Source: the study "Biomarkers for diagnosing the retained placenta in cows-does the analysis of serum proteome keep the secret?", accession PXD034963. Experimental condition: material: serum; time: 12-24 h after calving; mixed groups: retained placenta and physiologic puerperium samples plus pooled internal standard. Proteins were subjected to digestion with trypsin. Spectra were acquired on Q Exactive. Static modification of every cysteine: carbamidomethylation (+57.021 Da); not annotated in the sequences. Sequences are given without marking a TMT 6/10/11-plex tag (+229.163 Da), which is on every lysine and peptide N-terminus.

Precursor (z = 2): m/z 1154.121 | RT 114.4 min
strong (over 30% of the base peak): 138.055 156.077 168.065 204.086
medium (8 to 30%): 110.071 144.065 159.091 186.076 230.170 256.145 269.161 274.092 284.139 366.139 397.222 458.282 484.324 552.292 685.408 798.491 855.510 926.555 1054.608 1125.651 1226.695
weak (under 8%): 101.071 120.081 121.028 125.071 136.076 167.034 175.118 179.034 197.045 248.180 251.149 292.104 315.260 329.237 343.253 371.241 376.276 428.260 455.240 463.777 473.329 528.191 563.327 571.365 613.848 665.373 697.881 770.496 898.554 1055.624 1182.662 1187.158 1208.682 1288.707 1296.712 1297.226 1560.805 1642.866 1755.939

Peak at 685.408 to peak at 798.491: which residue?
gap=113.083; residue=leucine or isoleucine (L/I); residue mass=113.084

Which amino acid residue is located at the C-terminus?
Histidine [H].

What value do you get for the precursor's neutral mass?
Neutral mass = 2 × (m/z − 1.00728) = 2306.227 Da.

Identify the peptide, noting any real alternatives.
LDLNLGAQATWTELPWLH
Chance of being right: 99%
Runners-up: none in contention

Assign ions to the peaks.
156.077 y1+; 269.161 y2+; 455.240 y3+; 552.292 y4+; 665.373 y5+; 343.253 b1+; 458.282 b2+; 571.365 b3+; 685.408 b4+; 798.491 b5+; 855.510 b6+; 926.555 b7+; 1054.608 b8+; 1125.651 b9+; 1226.695 b10+; 1642.866 b13+; 1755.939 b14+; 251.149 y2-H2O+; 1208.682 b10-H2O+; 315.260 a1+; 770.496 a5+; 898.554 a7+; 397.222 internal-LPW; 101.071 immonium Q; 110.071 immonium H; 159.091 immonium W; 230.170 whole tag

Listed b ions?
b1, b2, b3, b4, b5, b6, b7, b8, b9, b10, b13 and b14.

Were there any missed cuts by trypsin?
Count: 0.